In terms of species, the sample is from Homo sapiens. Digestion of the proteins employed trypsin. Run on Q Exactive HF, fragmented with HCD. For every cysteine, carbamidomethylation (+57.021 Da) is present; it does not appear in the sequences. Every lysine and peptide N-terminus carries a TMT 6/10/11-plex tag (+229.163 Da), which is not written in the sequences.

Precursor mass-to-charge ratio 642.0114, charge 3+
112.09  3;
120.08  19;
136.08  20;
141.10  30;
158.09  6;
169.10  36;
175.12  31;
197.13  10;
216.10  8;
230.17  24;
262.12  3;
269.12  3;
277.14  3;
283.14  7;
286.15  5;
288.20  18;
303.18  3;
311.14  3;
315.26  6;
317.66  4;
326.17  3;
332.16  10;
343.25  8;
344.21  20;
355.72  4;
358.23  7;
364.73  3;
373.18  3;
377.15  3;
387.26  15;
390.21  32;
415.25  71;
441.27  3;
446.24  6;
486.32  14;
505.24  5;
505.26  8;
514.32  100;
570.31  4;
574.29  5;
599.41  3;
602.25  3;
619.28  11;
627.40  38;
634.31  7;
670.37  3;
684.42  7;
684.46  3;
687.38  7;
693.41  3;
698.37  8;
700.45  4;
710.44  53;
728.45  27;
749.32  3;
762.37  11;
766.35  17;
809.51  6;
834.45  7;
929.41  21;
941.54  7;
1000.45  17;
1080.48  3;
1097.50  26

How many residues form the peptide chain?
The peptide has 15 residues.

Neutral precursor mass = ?
Computed: 1923.012 Da. Method: (m/z − 1.00728) × 3.

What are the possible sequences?
NAVITVPAYFNDSQR
Posterior probability: 99%

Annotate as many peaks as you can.
112.09: R-NH3 immonium, 120.08: F immonium, 136.08: Y immonium, 141.10: int(PA-CO), 158.09: y(1)-NH3, 169.10: int(PA), 175.12: y(1), 197.13: int(VP), 216.10: int(SQ), 230.17: cleaved tag, 262.12: int(FN), 283.14: int(YF-CO), 286.15: y(2)-NH3, 303.18: y(2), 311.14: int(YF), 332.16: int(PAY), 344.21: b(1), 373.18: y(3)-NH3, 377.15: int(FND), 387.26: a(2), 390.21: y(3), 415.25: b(2), 486.32: a(3), 505.24: y(4), 514.32: b(3), 599.41: a(4), 602.25: y(5)-NH3, 619.28: y(5), 627.40: b(4), 700.45: a(5), 710.44: b(5)-H2O, 728.45: b(5), 749.32: y(6)-NH3, 766.35: y(6), 809.51: b(6)-H2O, 929.41: y(7), 1000.45: y(8), 1080.48: y(9)-NH3, 1097.50: y(9)

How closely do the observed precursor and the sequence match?
The theoretical value, m/z 642.0090, yields a relative error of +3.7 ppm.

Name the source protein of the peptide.
Heat shock 70 kDa protein 1-like (HSPA1L, P34931), residues 143 to 157 (not unique: other genes encoding it, 2).

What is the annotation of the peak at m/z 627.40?
That's b(4) at m/z 627.40, in other words the first 4 residues (NAVI), charge 1+.